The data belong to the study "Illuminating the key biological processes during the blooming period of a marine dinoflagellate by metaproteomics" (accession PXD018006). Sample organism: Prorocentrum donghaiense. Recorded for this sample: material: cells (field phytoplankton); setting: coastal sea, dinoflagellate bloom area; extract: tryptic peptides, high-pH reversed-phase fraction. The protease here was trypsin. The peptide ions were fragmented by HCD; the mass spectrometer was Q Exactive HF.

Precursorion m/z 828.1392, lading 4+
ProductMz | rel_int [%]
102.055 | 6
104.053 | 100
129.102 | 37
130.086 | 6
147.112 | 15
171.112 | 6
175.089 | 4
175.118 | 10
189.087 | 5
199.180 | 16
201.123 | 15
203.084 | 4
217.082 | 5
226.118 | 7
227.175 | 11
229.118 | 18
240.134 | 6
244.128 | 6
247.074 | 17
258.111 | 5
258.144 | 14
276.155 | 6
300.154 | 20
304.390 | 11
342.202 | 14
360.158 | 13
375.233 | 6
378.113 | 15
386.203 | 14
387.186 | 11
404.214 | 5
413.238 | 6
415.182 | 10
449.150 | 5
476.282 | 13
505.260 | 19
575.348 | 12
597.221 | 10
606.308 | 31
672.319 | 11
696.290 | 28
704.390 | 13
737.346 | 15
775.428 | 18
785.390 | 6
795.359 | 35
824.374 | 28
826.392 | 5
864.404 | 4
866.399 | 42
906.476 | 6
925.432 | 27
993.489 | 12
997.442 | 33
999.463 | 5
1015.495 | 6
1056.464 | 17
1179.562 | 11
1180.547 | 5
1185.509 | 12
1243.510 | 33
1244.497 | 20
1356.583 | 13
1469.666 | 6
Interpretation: SEEHGGVVAMMDLLIADLDKEMTSMTTQEK
Reliability: medium
Neutral mass: 3308.528 Da
Peak labels: 102.06 [imm(E)] | 104.05 [imm(M)] | 129.10 [y1-H2O] | 130.09 [y1-NH3] | 147.11 [y1] | 171.11 [internal VA] | 175.09 [internal AM-CO] | 189.09 [a2] | 199.18 [internal LL-CO] | 201.12 [internal DL-CO] | 203.08 [internal AM] | 217.08 [b2] | 227.18 [internal LL] | 229.12 [internal DL] | 244.13 [y4-H2O²⁺] | 247.07 [internal MD] | 258.14 [y2-H2O] | 276.16 [y2] | 300.15 [internal IAD] | 342.20 [internal DLL] | 360.16 [internal MDL] | 378.11 [internal MMD] | 386.20 [y3-H2O] | 387.19 [y3-NH3] | 404.21 [y3] | 413.24 [internal LIAD] | 415.18 [internal ADLD] | 449.15 [internal AMMD] | 505.26 [y4] | 597.22 [b6] | 606.31 [y5] | 696.29 [b7] | 737.35 [y6] | 795.36 [b8] | 824.37 [y7] | 864.40 [y15²⁺] | 866.40 [b9] | 925.43 [y8] | 997.44 [b10] | 1056.46 [y9] | 1185.51 [y10] | 1243.51 [b12] | 1356.58 [b13] | 1469.67 [b14]